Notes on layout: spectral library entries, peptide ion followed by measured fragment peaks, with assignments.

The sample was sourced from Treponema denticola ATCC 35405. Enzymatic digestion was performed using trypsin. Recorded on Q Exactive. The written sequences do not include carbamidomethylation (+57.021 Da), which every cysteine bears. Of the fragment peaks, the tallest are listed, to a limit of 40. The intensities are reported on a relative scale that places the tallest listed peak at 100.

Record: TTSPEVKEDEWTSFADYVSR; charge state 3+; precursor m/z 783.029
* 120.081 : 49 F immonium
* 129.102 : 39
* 130.065 : 86
* 130.086 : 55
* 132.081 : 10
* 136.076 : 30 Y immonium
* 157.097 : 27
* 159.092 : 100 W immonium
* 171.076 : 14
* 175.107 : 33 a2
* 175.120 : 22 y1
* 185.092 : 80 b2-H2O
* 199.108 : 12 internal PE-CO
* 199.180 : 32
* 200.139 : 15
* 203.102 : 26 b2
* 207.113 : 19 internal SF-CO
* 227.102 : 42 internal PE
* 234.145 : 18
* 235.107 : 10 internal SF
* 245.125 : 12 y2-NH3
* 262.151 : 17 y2
* 272.124 : 30 b3-H2O
* 296.125 : 10 internal SPE-H2O
* 314.135 : 32 internal SPE
* 326.171 : 23 internal PEV
* 361.219 : 12 y3
* 524.283 : 91 y4
* 608.326 : 13
* 639.310 : 53 y5
* 710.345 : 74 y6
* 808.443 : 12
* 827.375 : 13
* 857.414 : 46 y7
* 923.468 : 15
* 944.446 : 77 y8
* 1045.495 : 46 y9
* 1231.576 : 12 y10
* 1338.622 : 10
* 1604.689 : 12 y13
Match confidence: confident, 99%

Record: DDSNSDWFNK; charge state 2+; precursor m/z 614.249
* 120.081 : 24 F immonium
* 129.102 : 100 y1-H2O
* 130.065 : 7
* 130.086 : 23 y1-NH3
* 131.118 : 10
* 136.076 : 33
* 147.113 : 31 y1
* 157.061 : 8
* 159.077 : 6
* 159.092 : 38 W immonium
* 167.045 : 7
* 173.129 : 10
* 175.119 : 27
* 185.056 : 70
* 199.108 : 8
* 201.124 : 9
* 202.082 : 19 internal SN
* 203.066 : 42 a2
* 209.092 : 10
* 214.119 : 8
* 226.119 : 23
* 231.061 : 40 b2
* 240.134 : 6
* 242.150 : 11
* 244.129 : 19 y2-NH3
* 258.145 : 6
* 261.156 : 44 y2
* 274.119 : 6 internal DW-CO
* 286.140 : 7
* 300.083 : 11 b3-H2O
* 302.114 : 9 internal DW
* 356.163 : 11
* 389.146 : 8 internal SDW
* 399.224 : 12
* 408.225 : 22 y3
* 594.304 : 13 y4
* 688.327 : 22
* 709.330 : 6 y5
* 759.367 : 8
* 796.363 : 10 y6
Match confidence: confident, 99%